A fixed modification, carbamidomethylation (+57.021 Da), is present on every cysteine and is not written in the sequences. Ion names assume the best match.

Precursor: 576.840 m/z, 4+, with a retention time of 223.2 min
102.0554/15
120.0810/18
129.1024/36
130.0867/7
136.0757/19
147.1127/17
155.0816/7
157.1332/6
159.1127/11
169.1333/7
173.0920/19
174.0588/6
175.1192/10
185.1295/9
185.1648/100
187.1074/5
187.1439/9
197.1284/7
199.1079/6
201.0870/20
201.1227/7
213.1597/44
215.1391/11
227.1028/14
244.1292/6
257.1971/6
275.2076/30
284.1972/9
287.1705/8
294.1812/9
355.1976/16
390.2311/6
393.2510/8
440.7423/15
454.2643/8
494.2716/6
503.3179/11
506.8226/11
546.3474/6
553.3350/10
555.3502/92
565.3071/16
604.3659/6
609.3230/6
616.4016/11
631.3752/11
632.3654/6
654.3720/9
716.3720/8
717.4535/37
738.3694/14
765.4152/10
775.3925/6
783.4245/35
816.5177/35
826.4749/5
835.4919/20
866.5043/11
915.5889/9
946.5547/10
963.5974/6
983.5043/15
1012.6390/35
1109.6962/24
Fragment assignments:
102.0554 → immonium E
129.1024 → y(1)-18
130.0867 → y(1)-17
147.1127 → y(1)
157.1332 → internal LA-28
169.1333 → internal PV-28
173.0920 → internal AE-28
185.1295 → internal LA
185.1648 → a(2)
187.1074 → y(3)-17^2
187.1439 → internal TL-28
197.1284 → internal PV
199.1079 → internal EP-28
201.0870 → internal AE
201.1227 → internal VT
213.1597 → b(2)
215.1391 → internal TL
227.1028 → internal EP
244.1292 → internal DK
257.1971 → y(2)-18
275.2076 → y(2)
284.1972 → b(3)
294.1812 → internal PPV
355.1976 → internal PEK
390.2311 → y(3)
393.2510 → internal PPVV
454.2643 → internal PEKV
503.3179 → y(4)
506.8226 → y(9)^2
546.3474 → y(10)-18^2
553.3350 → internal PEKVV
555.3502 → y(10)^2
616.4016 → y(5)
631.3752 → y(17)^3
717.4535 → y(6)
816.5177 → y(7)
866.5043 → b(8)
915.5889 → y(8)
946.5547 → y(17)^2
1012.6390 → y(9)
1109.6962 → y(10)
Call: VLAEPEKVVTEPPVVTLLDKK [very strong]
Modifications: none
Elemental formula: C106H182N24O32
Theoretical neutral mass: 2303.3352 Da
Bond coverage: 14 of 20
Protein: Volume-regulated anion channel subunit LRRC8E (LRRC8E, Q6NSJ5)
Residues: 206-226
Taxon: Homo sapiens
Order not fixed by the main ion series: V1-L2, P5-V8, V9-E11

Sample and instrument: This sample is of Homo sapiens origin. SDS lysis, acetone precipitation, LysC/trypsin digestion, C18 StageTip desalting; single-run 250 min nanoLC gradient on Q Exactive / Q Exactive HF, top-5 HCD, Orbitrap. The enzyme used for digestion was trypsin. Spectra were acquired by HCD fragmentation.